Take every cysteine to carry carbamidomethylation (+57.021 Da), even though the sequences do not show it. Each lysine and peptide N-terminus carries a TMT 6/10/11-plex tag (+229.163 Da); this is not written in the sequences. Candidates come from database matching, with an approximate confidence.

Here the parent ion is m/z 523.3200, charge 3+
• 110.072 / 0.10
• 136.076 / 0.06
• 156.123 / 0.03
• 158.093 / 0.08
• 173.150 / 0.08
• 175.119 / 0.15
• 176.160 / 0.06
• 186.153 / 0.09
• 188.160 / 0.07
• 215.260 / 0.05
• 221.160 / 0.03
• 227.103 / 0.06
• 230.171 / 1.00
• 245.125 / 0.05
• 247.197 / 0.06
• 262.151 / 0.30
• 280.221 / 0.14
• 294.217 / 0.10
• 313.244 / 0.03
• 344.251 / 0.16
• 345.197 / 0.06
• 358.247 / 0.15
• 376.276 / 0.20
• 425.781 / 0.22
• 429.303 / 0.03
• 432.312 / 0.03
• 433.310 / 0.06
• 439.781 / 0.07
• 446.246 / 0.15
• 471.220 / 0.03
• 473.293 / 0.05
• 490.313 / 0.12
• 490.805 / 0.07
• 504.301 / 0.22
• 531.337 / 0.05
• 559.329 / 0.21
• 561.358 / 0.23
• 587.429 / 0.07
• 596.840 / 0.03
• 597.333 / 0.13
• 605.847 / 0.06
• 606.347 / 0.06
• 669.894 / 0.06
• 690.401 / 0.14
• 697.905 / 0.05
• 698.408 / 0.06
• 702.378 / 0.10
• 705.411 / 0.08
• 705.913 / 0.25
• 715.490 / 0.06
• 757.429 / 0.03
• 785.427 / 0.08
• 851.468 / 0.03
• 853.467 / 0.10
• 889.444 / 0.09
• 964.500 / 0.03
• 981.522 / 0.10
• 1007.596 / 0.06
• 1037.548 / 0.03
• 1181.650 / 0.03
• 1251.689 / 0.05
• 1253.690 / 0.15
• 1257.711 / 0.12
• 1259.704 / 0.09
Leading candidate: KQYEANK
ID confidence: 99%
Modified residues: only the fixed ones
Calculated monoisotopic mass: 1566.9338 Da
From protein: Nebulin (Neb, A0A571BF58)
Observed mass: 1566.938 Da
Order taken from the database: A5-N6
Fragment matches:
376.276: y1 +K
561.358: y3 +AN
690.401: y4 +E
853.467: y5 +Y
981.522: y6 +Q
587.429: b1 +K
294.217: b1(2+)
715.490: b2 +Q
358.247: b2(2+)
439.781: b3(2+) +Y
1007.596: b4 +E
504.301: b4(2+)
596.840: b6(2+) +AN
473.293: y2-17
964.500: y6-17
136.076: imm(Y)
230.171: intact tag

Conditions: Taxonomy: Mus musculus. Gastrocnemius or tibialis anterior lysed in SDC, trypsin digested, TMT 10-plex labeled, high-pH fractionated into 12 fractions; nanoLC (EASY-nLC 1000, C18, 90 min gradient) on Q Exactive HF, HCD. Conditions of this sample: material: skeletal muscle. Proteolysis was carried out with trypsin. Note that the instrument was Q Exactive HF.